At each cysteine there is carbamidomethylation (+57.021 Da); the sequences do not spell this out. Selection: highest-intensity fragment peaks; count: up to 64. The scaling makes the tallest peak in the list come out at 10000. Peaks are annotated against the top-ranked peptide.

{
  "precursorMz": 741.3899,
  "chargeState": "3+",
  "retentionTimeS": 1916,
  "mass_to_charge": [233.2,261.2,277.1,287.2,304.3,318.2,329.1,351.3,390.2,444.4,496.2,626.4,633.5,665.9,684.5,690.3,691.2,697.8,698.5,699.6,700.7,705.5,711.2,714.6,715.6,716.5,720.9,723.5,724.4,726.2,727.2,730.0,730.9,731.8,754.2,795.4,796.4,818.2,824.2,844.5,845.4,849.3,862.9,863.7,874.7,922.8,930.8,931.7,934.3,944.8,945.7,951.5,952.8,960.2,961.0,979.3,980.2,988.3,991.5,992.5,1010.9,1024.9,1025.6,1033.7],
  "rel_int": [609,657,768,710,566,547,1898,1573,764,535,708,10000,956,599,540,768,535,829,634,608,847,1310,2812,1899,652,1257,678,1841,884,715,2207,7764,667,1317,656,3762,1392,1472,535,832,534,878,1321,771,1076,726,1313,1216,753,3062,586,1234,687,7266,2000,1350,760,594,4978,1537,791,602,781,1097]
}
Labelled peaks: 795.4 [y6], 951.5 [y7], 633.5 [y11²⁺], 818.2 [y14²⁺], 874.7 [y15²⁺], 960.2 [y17²⁺], 304.3 [b2], 716.5 [b6], 844.5 [b7], 714.6 [b13²⁺], 862.9 [b16²⁺], 944.8 [b17²⁺], 318.2 [y2-NH3], 287.2 [b2-NH3], 705.5 [b13-H2O²⁺], 796.4 [y6 iso1], 845.4 [b7 iso1]
Top candidate: FRGNLQQLGSGLRPTVYCR, firm, 99%
Theoretical neutral mass: 2221.1538 Da
Bond coverage: 10 of 18
Taxon: Trypanosoma brucei
Stretches of unproven order: F1-R2, G3-N4, G9-L12, P14-V16, C18-R19

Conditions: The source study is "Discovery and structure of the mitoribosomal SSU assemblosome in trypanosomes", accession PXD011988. Taxonomy: Trypanosoma brucei brucei TREU927. Reduction (TCEP), alkylation (iodoacetamide), Lys-C and trypsin digestion, Sep-Pak tC18 cleanup; LC-MS/MS on LTQ Orbitrap Elite, 120,000 resolution MS1, ion trap fragmentation. The sample: strain: TREU927; material: affinity-purified mitoribosomal small subunit assembly intermediate. Peptides were generated by digestion with trypsin. The instrument was LTQ Orbitrap Elite. The fragment scans are low resolution (about ±0.5 m/z).